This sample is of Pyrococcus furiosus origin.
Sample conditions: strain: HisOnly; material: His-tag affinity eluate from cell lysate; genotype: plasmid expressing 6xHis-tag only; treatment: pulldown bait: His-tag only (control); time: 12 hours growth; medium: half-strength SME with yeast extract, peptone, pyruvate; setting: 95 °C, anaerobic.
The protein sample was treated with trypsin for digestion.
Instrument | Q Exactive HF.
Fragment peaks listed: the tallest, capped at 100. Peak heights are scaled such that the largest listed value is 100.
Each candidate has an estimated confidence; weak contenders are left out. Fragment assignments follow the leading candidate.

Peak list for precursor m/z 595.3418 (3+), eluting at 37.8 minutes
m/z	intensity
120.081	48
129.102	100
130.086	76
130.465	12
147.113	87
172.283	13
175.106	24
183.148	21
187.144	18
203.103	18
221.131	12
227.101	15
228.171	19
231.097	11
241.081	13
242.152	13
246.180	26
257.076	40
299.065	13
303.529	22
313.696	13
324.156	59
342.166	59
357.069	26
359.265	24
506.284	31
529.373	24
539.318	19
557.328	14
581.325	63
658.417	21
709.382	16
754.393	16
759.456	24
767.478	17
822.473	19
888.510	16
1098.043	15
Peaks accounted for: {"y1-H2O": 129.10, "y1-NH3": 130.09, "y1": 147.11, "b2": 228.17, "y2": 246.18, "y3": 359.27, "y5": 529.37, "b5-H2O": 539.32, "b5": 557.33, "y6": 658.42, "y7": 759.46, "b7": 767.48, "y8": 888.51}
Putative peptide: VKVETPLEETEGIIVK
ID confidence: high, 99%
Mods: none
Chemical formula: C80H138N18O27
Calculated mass: 1782.9979 Da
Explained intensity: 43%
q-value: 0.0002
Taxon: Pyrococcus furiosus
Measured neutral mass: 1783.004 Da
Residues whose order the peaks leave open: V1-K2, V3-T5, P6-L7, G12-I13